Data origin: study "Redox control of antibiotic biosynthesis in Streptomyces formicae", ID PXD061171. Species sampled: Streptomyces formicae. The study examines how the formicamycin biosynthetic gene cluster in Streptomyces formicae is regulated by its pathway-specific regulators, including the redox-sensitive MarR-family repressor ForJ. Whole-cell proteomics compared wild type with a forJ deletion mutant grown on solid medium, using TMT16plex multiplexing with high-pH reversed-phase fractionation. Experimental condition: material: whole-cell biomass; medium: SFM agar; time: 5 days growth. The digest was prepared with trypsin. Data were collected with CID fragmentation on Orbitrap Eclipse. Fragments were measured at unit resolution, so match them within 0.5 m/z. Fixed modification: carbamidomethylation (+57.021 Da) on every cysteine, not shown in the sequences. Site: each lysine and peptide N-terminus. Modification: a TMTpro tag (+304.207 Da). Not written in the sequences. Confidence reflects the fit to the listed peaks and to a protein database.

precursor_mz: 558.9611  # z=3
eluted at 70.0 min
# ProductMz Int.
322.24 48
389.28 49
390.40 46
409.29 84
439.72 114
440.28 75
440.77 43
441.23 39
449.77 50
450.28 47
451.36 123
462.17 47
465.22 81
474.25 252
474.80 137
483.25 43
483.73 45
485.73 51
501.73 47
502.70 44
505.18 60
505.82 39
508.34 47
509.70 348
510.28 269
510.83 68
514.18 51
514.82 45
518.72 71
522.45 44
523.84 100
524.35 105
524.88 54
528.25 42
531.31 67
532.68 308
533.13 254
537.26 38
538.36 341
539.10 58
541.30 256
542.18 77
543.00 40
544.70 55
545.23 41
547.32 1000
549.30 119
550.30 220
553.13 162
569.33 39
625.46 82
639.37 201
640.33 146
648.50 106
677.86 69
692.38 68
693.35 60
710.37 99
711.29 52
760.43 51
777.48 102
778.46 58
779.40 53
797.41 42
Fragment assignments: b7-H2O^2+ (509.70), y4 (538.36), y5 (639.37), p-H2O^3+ (553.13), b2 (549.30), b3 (648.50), b4 (777.48), y6 (710.37), y3 (409.29), b4 isotope (778.46), y6 isotope (711.29), y8^2+ (449.77), y2 (322.24), y7 (797.41)
Leading candidate: MIVETSATESFR (prob. 60%) or MLVETSATESFR (prob. 40%)
These differ only by I and L, which have the same mass.
Observed mass: 1673.861 Da